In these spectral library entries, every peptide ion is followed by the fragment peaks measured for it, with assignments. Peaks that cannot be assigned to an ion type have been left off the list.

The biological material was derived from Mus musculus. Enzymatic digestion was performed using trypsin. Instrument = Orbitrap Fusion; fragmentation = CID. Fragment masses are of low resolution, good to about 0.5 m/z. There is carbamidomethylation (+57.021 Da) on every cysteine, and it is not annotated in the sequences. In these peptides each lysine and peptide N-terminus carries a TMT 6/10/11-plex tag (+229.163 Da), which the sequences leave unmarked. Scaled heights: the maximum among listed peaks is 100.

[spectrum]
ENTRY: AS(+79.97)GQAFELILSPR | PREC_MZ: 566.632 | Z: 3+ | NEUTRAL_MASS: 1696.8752
mz	Relative intensity	ion
272.10	15	y2
359.14	58	y3
360.12	10	y3 M+1
454.27	3	y4-18
472.28	45	y4
473.31	7	y4 M+1
500.75	14	b7^2
557.35	43	b8^2
585.32	17	y5
586.30	4	y5 M+1
613.91	100	b9^2
653.23	3	b4
664.78	4	b11-98^2
670.46	83	b10^2
698.46	5	y6
704.88	5	b11-18^2
713.95	29	b11^2
827.39	3	y7
871.26	2	b6
1113.44	6	b8
1114.50	3	b8 M+1
Confidence: firm